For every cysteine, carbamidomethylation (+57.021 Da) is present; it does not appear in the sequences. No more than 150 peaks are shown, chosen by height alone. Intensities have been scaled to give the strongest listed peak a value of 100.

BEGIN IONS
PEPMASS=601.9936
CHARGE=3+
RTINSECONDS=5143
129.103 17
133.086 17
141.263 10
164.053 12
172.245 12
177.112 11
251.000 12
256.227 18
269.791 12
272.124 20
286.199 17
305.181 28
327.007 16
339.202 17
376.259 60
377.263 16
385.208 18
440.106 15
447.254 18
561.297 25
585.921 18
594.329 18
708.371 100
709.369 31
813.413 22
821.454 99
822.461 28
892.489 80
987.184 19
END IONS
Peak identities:
  129.103 y1-H2O+
  272.124 b3+
  305.181 y3+
  385.208 b4+
  447.254 y5+
  561.297 y6+
  594.329 b6-H2O+
  708.371 y7+
  709.369 y7+ M+1
  813.413 b8+
  821.454 y8+
  822.461 y8+ M+1
  892.489 y9+
Call: EAAIQVSNVAIFNAATGK, probability 99%
Calculated mass: 1802.9527 Da
Mass error: +3.5 ppm
Intensity explained: 64%
Cleavages seen: 9 of 17
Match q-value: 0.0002
Residues the ladder does not order: E1-A3, Q5-N8, T16-K18

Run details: Conditions of this sample: method: data-dependent acquisition. The digesting enzyme was trypsin. Fragmentation = HCD.